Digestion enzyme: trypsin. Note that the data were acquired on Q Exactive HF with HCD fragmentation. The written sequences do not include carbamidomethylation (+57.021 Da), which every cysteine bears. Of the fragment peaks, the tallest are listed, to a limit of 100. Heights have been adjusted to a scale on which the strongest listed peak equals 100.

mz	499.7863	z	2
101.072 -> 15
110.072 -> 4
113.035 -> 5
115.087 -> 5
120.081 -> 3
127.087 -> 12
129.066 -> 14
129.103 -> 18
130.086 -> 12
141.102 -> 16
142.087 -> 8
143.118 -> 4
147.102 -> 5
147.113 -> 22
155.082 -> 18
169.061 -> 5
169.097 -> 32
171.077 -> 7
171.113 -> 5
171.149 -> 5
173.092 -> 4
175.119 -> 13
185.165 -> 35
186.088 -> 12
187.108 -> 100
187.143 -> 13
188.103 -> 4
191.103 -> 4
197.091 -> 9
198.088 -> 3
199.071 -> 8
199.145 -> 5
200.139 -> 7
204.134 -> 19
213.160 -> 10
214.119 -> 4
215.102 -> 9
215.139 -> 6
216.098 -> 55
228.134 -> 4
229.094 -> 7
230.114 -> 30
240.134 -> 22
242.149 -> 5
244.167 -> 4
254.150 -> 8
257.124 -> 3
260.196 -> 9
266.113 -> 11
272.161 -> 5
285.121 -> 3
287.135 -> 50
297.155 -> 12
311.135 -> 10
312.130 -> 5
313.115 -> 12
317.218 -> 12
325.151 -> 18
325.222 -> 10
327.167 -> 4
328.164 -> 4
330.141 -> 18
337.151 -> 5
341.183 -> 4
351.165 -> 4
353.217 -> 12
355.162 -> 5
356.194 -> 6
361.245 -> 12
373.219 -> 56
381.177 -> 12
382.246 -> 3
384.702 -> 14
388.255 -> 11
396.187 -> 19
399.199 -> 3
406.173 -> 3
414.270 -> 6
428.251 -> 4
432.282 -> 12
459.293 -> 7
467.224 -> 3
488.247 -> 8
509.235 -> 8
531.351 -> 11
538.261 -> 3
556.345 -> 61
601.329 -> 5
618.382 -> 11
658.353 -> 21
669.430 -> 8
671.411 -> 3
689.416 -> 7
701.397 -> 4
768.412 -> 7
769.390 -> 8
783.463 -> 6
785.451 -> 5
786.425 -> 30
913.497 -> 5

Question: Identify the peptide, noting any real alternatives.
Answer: TNNLPAALGK
Match probability: 0.99

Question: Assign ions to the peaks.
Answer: 129.103: y1-H2O, 130.086: y1-NH3, 147.113: y1, 187.108: y2-NH3, 188.103: a2, 198.088: b2-H2O, 199.071: b2-NH3, 204.134: y2, 216.098: b2, 240.134: int. PAA, 242.149: int. ALG, 312.130: b3-H2O, 313.115: b3-NH3, 317.218: y3, 330.141: b3, 353.217: int. LPAA, 388.255: y4, 459.293: y5, 556.345: y6, 669.430: y7
Further peaks fit a co-eluting peptide: VLQGIDPTR/2 at m/z 499.79, with 175.119: y1, 213.160: b2, 373.219: y3, 488.247: y4, 601.329: y5, 658.353: y6